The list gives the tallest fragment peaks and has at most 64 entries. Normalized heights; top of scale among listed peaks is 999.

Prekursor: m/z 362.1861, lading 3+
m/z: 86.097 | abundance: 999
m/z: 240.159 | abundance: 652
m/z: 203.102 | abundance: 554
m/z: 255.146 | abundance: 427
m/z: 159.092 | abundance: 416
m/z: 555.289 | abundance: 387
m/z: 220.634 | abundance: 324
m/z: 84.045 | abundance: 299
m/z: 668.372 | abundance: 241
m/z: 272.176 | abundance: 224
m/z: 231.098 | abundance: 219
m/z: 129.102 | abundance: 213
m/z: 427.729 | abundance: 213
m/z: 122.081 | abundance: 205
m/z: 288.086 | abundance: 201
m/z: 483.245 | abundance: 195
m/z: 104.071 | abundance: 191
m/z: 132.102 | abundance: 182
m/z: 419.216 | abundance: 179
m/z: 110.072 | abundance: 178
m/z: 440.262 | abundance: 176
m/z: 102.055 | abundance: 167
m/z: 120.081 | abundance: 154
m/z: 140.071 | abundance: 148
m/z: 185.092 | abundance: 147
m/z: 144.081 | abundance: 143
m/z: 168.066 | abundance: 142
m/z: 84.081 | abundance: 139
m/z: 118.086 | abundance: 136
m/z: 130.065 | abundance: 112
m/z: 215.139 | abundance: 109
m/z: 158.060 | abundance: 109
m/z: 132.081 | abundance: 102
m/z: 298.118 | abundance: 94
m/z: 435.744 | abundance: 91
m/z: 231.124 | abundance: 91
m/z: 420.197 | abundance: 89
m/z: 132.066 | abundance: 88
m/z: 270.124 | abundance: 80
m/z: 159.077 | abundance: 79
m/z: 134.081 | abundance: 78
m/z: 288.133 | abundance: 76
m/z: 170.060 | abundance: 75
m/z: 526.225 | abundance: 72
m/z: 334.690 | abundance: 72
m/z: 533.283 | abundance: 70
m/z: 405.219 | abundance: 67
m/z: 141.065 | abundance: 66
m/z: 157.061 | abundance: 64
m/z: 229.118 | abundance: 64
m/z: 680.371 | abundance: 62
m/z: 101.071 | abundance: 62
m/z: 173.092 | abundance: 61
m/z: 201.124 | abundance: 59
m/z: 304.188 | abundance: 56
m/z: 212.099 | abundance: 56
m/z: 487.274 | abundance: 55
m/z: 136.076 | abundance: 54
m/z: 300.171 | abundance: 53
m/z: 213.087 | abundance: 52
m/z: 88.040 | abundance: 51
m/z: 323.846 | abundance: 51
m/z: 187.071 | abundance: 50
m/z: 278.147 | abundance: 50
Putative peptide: TEWLDGKHV
Conf.: 99%
Not ruled out: nothing close
Modifications: none | Formula: C49H73N13O15 | Monoisotopic mass: 1083.5349 Da | Precursor error: +1.4 ppm | Matched intensity: 57% | Cleavages seen: 6 of 8
Assignments:
| m/z | ion |
|---|---|
| 118.086 | y1 +V |
| 255.146 | y2 +H |
| 440.262 | y4 +GK |
| 220.634 | y4^2+ |
| 555.289 | y5 +D |
| 278.147 | y5^2+ |
| 668.372 | y6 +L |
| 334.690 | y6^2+ |
| 427.729 | y7^2+ +W |
| 231.098 | b2 +TE |
| 419.216 | y7-NH3^2+ |
| 483.245 | y8-H2O^2+ |
| 213.087 | b2-H2O |
| 203.102 | a2 |
| 201.124 | int(LD-CO) |
| 229.118 | int(LD) |
| 272.176 | int(WL-CO) |
| 300.171 | int(WL) |
| 84.045 | Imm-E-H2O |
| 84.081 | Imm-K-NH3 |
| 86.097 | Imm-L/I |
| 88.040 | Imm-D |
| 102.055 | Imm-E |
| 110.072 | Imm-H |
| 159.092 | Imm-W |

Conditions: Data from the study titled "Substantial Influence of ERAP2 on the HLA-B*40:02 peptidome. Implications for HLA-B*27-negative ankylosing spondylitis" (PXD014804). The biological source of the sample is Homo sapiens. Recorded for this sample: strain: HMy2.C1R transfected with HLA-B*40:02; material: B lymphoblastoid cells; extract: HLA class I-bound peptides (W6/32 immunoaffinity, acid elution). Sample preparation did not include digestion with a protease. Instrument used: Q Exactive. Fragmentation used: HCD.